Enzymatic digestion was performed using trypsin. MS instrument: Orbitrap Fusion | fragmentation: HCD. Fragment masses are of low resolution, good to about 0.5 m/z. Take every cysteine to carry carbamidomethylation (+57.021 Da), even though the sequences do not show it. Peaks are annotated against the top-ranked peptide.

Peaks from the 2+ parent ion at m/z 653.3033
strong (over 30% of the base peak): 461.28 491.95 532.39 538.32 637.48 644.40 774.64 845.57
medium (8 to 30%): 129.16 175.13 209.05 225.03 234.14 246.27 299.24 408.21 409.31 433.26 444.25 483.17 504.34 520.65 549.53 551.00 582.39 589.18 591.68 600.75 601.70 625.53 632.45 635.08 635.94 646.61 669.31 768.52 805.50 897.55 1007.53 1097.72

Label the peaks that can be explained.
175.13 y1; 209.05 b2; 246.27 y2; 433.26 a4; 444.25 b4-NH3; 461.28 b4; 491.95 y8++; 504.34 a5; 532.39 b5; 538.32 y4; 549.53 y9++; 637.48 y5; 644.40 parent-H2O++; 669.31 b6; 768.52 b7; 774.64 y6; 845.57 y7; 897.55 b8; 1097.72 y9

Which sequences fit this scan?
(-17.03)-QPDHAHVEYAR [0.99]

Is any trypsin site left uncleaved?
Count: 0.

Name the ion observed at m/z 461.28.
m/z 461.28 = b4; the first 4 residues (QPDH), charge 1+.

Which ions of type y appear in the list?
y1, y2, y4, y5, y6, y7, y8 and y9.